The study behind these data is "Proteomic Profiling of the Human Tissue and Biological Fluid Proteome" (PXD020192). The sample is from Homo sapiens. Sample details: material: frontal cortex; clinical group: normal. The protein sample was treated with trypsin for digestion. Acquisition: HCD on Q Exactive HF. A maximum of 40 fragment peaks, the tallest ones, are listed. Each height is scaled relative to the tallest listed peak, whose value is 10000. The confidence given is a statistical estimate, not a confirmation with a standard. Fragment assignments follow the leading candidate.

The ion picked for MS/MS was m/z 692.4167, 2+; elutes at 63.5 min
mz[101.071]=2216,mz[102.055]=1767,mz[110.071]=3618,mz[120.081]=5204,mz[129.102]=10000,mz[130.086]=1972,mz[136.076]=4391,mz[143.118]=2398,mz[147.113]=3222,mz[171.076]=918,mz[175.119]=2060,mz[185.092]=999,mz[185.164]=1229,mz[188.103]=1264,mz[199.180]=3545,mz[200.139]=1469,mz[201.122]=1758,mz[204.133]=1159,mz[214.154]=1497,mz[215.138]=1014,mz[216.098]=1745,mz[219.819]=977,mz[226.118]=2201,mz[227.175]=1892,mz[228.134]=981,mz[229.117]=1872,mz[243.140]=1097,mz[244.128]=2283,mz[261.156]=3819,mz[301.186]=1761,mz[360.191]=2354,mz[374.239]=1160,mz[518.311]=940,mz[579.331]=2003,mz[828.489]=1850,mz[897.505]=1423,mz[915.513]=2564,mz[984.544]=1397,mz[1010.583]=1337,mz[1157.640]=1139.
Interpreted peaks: 147.113 [y1 +K], 261.156 [y2 +N], 374.239 [y3 +I], 915.513 [y8], 579.331 [y10²⁺ +NK], 227.175 [b2 +LL], 897.505 [b8], 1010.583 [b9 +L], 129.102 [y1-H2O], 130.086 [y1-NH3], 244.128 [y2-NH3], 199.180 [a2], 102.055 [E immonium]
Sequences that fit: {"LLNKDLAELINK": 0.99}
Mass error: +4.0 ppm
Matched intensity: 43%
Backbone bonds with an ion: 6 of 11
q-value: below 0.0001
From protein: Protein-tyrosine kinase 2-beta (PTK2B, Q14289)
Measured neutral mass: 1382.819 Da